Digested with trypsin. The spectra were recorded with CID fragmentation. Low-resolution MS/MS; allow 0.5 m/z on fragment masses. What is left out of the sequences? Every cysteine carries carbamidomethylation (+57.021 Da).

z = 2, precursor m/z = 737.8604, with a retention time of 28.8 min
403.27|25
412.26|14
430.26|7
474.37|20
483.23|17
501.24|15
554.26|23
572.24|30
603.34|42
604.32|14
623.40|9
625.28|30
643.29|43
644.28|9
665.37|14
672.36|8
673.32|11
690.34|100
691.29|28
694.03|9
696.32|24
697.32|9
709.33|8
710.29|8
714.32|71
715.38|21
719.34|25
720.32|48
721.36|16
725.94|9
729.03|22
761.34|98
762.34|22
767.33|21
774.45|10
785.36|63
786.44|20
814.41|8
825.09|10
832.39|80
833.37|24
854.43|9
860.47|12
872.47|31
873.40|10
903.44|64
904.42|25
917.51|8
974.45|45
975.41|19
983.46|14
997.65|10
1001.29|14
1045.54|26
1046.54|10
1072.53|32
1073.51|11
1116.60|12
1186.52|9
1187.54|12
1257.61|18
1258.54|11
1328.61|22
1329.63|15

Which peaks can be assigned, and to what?
403.27 y4; 412.26 b5-H2O; 430.26 b5; 474.37 y5; 483.23 b6-H2O; 501.24 b6; 554.26 b7-H2O; 572.24 b7; 603.34 y6; 604.32 y6 isotope; 625.28 b8-H2O; 643.29 b8; 644.28 b8 isotope; 672.36 y7-H2O; 673.32 y7-NH3; 690.34 y7; 691.29 y7 isotope; 696.32 b9-H2O; 697.32 b9-H2O isotope; 714.32 b9; 715.38 b9 isotope; 729.03 p-H2O++; 761.34 y8; 762.34 y8 isotope; 767.33 b10-H2O; 785.36 b10; 786.44 b10 isotope; 814.41 y9-H2O; 832.39 y9; 833.37 y9 isotope; 854.43 b11-H2O; 872.47 b11; 873.40 b11 isotope; 903.44 y10; 904.42 y10 isotope; 974.45 y11; 975.41 y11 isotope; 983.46 b12-H2O; 1045.54 y12; 1046.54 y12 isotope; 1072.53 b13; 1073.51 b13 isotope; 1116.60 y13; 1186.52 b14; 1187.54 y14; 1257.61 b15; 1328.61 b16; 1329.63 b16 isotope

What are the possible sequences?
SEAAAAAAAASEANAAK (99%)

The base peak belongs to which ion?
The identity of the m/z 690.34 peak is y7: the last 7 residues (SEANAAK), charge 1+.

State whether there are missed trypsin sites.
Count: 0.

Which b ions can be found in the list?
b5, b6, b7, b8, b9, b10, b11, b13, b14, b15 and b16.